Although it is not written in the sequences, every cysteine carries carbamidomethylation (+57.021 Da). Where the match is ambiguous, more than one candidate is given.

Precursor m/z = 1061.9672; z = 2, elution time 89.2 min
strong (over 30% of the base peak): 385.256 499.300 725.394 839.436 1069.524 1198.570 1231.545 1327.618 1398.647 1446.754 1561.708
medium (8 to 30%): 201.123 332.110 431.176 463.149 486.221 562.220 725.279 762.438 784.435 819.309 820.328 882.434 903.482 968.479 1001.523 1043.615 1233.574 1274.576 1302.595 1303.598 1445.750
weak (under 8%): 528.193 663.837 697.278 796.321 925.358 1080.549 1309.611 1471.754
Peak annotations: 385.256 y3 +PLR; 499.300 y4 +N; 725.394 y6 +PE; 839.436 y7 +N; 968.479 y8 +E; 1069.524 y9 +T; 1198.570 y10 +Q[Deamidated]; 1327.618 y11 +E; 1398.647 y12 +A; 1561.708 y13 +Y; 201.123 b2 +VT; 431.176 b4 +DD; 562.220 b5 +M; 725.279 b6 +Y; 796.321 b7 +A; 925.358 b8 +E; 1309.611 y11-H2O; 332.110 int. TDD; 463.149 int. TDDM
Hits:
* VTDDMYAEQ[Deamidated]TENPENPLR 99%
Formula: C88H135N23O36S; Monoisotopic mass: 2121.9161 Da; Organism: Homo sapiens; Observed mass: 2121.920 Da

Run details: Taxon: Homo sapiens. Sample details: run type: fraction series; material: cell lysate tryptic digest; method: 2D SCX-RP UHPLC-MS/MS, long gradients; fraction: SCX 10 mM salt step. The sample was digested using trypsin. Fragmentation used: HCD.